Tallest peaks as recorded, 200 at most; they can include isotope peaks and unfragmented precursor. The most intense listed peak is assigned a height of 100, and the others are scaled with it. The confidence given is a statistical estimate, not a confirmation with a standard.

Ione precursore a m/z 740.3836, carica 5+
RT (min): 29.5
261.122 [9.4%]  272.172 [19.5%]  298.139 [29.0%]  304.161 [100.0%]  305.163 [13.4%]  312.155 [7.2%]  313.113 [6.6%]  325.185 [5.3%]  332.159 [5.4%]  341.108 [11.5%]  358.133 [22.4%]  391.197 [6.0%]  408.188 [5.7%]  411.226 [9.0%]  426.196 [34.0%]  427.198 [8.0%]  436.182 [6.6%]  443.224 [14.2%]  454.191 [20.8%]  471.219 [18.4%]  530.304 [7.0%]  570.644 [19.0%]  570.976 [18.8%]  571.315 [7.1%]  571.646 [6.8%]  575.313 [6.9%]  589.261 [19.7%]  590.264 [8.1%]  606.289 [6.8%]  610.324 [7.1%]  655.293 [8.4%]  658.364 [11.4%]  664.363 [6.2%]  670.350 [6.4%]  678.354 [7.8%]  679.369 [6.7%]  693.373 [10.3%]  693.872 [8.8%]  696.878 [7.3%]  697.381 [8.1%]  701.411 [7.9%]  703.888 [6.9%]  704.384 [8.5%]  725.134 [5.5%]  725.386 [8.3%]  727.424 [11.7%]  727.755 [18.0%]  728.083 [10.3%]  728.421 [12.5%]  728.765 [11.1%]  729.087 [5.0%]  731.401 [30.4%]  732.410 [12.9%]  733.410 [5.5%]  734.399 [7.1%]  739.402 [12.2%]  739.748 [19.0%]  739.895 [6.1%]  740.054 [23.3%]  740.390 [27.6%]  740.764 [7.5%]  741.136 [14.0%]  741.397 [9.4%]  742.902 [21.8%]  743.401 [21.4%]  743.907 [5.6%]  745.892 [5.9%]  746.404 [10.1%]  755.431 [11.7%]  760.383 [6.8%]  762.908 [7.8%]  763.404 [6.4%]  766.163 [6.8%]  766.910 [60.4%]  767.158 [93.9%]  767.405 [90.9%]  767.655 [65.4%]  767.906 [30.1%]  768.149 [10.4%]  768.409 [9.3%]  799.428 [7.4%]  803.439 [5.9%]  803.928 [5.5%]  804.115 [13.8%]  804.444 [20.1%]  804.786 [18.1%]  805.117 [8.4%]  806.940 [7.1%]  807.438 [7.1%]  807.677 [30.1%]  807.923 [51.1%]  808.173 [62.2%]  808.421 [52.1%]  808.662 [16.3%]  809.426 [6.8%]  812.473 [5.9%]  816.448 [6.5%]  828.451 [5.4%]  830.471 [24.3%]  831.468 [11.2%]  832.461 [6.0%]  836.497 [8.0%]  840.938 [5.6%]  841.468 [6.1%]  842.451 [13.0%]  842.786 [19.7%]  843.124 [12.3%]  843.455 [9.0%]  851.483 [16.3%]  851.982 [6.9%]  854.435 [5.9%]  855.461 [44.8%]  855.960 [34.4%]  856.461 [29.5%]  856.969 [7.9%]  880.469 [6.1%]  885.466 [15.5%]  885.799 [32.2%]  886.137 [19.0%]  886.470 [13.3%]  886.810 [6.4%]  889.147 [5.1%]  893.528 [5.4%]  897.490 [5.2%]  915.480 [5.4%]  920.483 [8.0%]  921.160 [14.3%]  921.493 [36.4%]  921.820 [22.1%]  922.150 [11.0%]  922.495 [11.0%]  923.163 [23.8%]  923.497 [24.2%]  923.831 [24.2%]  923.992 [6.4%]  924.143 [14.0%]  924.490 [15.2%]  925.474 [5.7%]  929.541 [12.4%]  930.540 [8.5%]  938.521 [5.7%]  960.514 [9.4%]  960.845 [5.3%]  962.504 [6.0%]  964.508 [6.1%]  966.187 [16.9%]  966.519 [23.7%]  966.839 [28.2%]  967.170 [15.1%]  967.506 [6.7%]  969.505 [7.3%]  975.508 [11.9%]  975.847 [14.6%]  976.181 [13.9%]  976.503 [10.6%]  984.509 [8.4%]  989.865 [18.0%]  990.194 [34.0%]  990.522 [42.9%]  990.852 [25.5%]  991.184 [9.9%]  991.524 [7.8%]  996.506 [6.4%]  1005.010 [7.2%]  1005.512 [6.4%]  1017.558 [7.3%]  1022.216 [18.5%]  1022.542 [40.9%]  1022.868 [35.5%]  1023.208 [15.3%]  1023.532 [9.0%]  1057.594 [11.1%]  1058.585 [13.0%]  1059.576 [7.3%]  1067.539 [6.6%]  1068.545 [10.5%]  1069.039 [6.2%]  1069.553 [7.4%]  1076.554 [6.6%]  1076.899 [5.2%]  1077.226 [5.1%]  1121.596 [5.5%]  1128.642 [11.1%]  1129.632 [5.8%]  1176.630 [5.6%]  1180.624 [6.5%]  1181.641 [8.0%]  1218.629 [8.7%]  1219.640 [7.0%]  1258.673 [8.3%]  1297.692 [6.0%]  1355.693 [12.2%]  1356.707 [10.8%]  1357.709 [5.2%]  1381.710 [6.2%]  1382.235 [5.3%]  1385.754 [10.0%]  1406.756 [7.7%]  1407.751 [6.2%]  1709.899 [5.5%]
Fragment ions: 304.161 is y2; 575.313 is y4; 731.401 is y6; 830.471 is y7; 929.541 is y8; 1057.594 is y9; 1128.642 is y10; 1385.754 is y12; 693.373 is y12++; 742.902 is y13++; 806.940 is y14++; 1709.899 is y15; 855.461 is y15++; 570.644 is y15+++; 1058.585 is y18++; 804.115 is y20+++; 842.451 is y21+++; 885.466 is y22+++; 923.163 is y23+++; 966.187 is y24+++; 989.865 is y25+++; 1022.216 is y26+++; 1076.554 is y27+++; 358.133 is b4; 471.219 is b5; 812.473 is y7-H2O; 734.399 is y13-NH3++; 915.480 is y16-NH3++; 341.108 is b4-NH3; 454.191 is b5-NH3; 443.224 is a5; 298.139 is PAE internal; 325.185 is PQV internal; 332.159 is YPA internal; 391.197 is NIY internal; 411.226 is PAEL internal; 655.293 is PAELED internal; 305.163 is y2 13C; 570.976 is y15+++ 13C; 571.315 is y15+++ 13C2; 571.646 is y15+++ 13C3; 693.872 is y12++ 13C; 732.410 is y6 13C; 733.410 is y6 13C2; 743.401 is y13++ 13C; 743.907 is y13++ 13C2; 804.444 is y20+++ 13C; 807.438 is y14++ 13C; 831.468 is y7 13C; 842.786 is y21+++ 13C; 843.124 is y21+++ 13C2; 843.455 is y21+++ 13C3; 855.960 is y15++ 13C; 856.461 is y15++ 13C2; 856.969 is y15++ 13C3; 885.799 is y22+++ 13C; 886.137 is y22+++ 13C2; 886.470 is y22+++ 13C3; 923.497 is y23+++ 13C; 923.831 is y23+++ 13C2; 930.540 is y8 13C; 966.519 is y24+++ 13C; 990.194 is y25+++ 13C; 990.522 is y25+++ 13C2; 990.852 is y25+++ 13C3; 1022.542 is y26+++ 13C; 1022.868 is y26+++ 13C2; 1023.208 is y26+++ 13C3
Top hit: GGENIYPAELEDFFLK(+28.03)HPQVQEAQVVGVK(+28.03)DER
Conf.: medium
Precursor neutral mass: 3696.882 Da

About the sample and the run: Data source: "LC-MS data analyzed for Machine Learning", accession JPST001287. The sample analysed here came from Mus musculus. Recorded for this sample: strain: C57BL/6; material: liver; health: healthy adult male; extract: tryptic and Lys-C peptides; mix: light and heavy dimethyl-labelled liver digest 1:1. Protein digestion was performed with trypsin. For these measurements the instrument was Q Exactive.